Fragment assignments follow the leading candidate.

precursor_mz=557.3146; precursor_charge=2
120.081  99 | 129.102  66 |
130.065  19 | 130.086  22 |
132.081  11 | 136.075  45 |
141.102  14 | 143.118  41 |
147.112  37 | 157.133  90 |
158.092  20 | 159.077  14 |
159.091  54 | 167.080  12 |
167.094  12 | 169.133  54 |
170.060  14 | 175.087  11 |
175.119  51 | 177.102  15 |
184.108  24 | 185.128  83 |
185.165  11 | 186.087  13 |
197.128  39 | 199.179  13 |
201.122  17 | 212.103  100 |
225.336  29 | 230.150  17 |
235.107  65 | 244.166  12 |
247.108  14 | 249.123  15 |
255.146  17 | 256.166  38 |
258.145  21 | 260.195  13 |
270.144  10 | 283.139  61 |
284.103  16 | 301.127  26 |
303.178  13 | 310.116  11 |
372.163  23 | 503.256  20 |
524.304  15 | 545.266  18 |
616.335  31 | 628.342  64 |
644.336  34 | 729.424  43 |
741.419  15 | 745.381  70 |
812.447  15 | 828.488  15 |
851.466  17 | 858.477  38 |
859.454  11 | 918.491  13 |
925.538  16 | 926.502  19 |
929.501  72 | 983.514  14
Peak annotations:
ion	m/z
y1+	175.119
y4+	545.266
y5+	644.336
y6+	745.381
y7+	858.477
y8+	929.501
b2+	185.128
b3+	256.166
b7+	741.419
y1-NH3+	158.092
y2-NH3+	255.146
a2+	157.133
Best hit: AIALTVD[+57.0215]TPR [highly likely]
Mods: carbamidomethylation on D7
Chemical formula: C48H84N14O16
Calculated mass: 1112.6190 Da
Precursor error: -3.9 ppm
Backbone bonds with an ion: 7 of 9
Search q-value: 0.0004
Neutral mass: 1112.615 Da
Residues whose order the peaks leave open: A1-I2, T8-P9

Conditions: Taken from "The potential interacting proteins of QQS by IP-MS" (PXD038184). The material is from Arabidopsis thaliana. Sample details: material: anthers; time: flower stage 12-15; extract: immunoprecipitate. The peptides come from proteins digested with trypsin. MS2 spectra: HCD, acquired on LTQ.